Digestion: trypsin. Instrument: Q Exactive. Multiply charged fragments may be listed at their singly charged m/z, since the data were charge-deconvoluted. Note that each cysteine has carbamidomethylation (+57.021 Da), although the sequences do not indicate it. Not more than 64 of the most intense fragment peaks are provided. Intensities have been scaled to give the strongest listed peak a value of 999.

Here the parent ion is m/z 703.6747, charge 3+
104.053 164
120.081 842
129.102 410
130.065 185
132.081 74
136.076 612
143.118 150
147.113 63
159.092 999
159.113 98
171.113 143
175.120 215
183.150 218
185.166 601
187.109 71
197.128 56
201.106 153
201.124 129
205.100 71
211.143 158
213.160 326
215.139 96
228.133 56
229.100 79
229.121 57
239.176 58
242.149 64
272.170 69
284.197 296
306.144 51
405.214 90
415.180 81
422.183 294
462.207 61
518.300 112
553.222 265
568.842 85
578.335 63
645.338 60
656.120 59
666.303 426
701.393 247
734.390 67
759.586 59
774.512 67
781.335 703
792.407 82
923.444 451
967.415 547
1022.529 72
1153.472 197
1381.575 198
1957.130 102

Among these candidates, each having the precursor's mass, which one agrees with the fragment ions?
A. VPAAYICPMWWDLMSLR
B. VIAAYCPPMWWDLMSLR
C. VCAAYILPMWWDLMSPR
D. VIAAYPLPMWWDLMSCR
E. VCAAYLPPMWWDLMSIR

D
Matching the b and y ions to the spectrum gives 3 for A, 5 for B, 2 for C, 10 for D and 2 for E.

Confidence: 99%
Interpreted peaks:
mz,ion
104.053,imm(M)
136.076,imm(Y)
159.092,imm(W)
175.120,y1
183.150,internal PL-28
185.166,a2
201.106,internal PM-28
201.124,internal DL-28
211.143,internal PL
213.160,b2
229.100,internal PM
229.121,internal DL
284.197,b3
306.144,internal AAY
415.180,internal PMW
422.183,y3
518.300,b5
553.222,y4
666.303,y5
781.335,y6
967.415,y7
1381.575,y10